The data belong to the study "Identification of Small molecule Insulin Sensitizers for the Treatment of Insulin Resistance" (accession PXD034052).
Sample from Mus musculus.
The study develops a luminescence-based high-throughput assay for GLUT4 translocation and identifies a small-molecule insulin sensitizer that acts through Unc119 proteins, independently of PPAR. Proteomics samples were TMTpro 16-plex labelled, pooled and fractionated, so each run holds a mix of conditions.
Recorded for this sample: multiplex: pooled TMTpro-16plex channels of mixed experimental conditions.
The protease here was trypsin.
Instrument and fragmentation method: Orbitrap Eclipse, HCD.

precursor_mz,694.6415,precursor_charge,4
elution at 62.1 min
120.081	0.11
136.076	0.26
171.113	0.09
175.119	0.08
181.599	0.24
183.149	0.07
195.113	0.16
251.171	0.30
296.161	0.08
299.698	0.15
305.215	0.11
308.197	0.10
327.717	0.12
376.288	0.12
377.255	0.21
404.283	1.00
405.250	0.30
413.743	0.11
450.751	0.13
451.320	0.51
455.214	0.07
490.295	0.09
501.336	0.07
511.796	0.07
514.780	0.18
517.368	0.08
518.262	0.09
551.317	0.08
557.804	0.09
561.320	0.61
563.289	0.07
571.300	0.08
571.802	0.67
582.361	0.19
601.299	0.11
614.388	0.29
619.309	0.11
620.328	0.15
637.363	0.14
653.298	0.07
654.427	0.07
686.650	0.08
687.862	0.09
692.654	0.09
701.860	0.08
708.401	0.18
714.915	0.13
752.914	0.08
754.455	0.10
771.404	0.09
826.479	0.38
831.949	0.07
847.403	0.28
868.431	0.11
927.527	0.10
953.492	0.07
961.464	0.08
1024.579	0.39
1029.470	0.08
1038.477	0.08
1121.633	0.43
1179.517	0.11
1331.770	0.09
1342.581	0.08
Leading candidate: (tmtpro)-VPPPPETPMPPPLPPTPDQVIVR (confidence 90%)
Molecular formula: C123[13C]7H208N28[15N]2O34S
Error: +0.1 ppm
Species: Mus musculus
Observed mass: 2774.537 Da
Residues whose order the peaks leave open: P3-P10, P12-L13, P17-V22
Matched peaks:
m/z 175.119: y1
m/z 826.479: y7
m/z 413.743: y7^2
m/z 927.527: y8
m/z 1024.579: y9
m/z 1121.633: y10
m/z 561.320: y10^2
m/z 1331.770: y12
m/z 714.915: y13^2
m/z 404.283: b1
m/z 501.336: b2
m/z 376.288: a1
m/z 296.161: internal PPT
m/z 308.197: internal PPL
m/z 405.250: internal PPPL
m/z 518.262: internal PPPPE
m/z 619.309: internal PPPPET
m/z 653.298: internal PPETPM
m/z 305.215: cleaved tag